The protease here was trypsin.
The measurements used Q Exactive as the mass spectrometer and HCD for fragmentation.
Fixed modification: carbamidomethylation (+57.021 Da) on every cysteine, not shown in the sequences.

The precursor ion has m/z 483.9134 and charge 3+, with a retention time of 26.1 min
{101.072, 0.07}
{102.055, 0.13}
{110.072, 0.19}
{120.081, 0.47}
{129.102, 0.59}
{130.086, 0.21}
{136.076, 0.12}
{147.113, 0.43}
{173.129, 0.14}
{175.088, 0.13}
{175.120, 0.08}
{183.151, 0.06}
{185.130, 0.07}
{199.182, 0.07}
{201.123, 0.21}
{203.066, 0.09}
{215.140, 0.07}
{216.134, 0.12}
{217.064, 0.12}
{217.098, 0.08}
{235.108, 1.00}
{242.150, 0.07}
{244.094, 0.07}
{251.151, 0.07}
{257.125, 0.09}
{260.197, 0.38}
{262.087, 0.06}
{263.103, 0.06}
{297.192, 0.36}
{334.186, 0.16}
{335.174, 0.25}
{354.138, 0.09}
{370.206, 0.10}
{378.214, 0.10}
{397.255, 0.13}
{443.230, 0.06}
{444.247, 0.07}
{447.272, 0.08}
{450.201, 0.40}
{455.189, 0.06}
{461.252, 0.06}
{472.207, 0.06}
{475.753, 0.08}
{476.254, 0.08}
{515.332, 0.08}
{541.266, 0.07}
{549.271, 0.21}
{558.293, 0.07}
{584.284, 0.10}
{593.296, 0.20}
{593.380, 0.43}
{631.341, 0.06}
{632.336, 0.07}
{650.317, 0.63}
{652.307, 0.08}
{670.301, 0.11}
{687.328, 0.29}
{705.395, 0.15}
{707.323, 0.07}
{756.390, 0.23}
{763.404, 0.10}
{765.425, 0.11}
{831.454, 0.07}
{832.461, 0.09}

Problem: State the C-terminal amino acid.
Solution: K = lysine.

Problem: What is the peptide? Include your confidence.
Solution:
#1 SKIDNELTVN(deam)GMK, probability 0.99

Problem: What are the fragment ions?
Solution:
  102.06 imm E
  129.10 y1-H2O
  130.09 y1-NH3
  147.11 y1
  216.13 b2
  335.17 y3
  444.25 b4
  450.20 y4
  472.21 int. IDNE
  541.27 b5-NH3
  549.27 y5
  558.29 b5
  650.32 y6
  652.31 b12^2
  670.30 b6-NH3
  687.33 b6
  763.40 y7

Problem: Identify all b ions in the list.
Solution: b2, b4, b5, b6 and b12.

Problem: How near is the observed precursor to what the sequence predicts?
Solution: The error is +0.2 ppm relative to the theoretical m/z of 483.9133.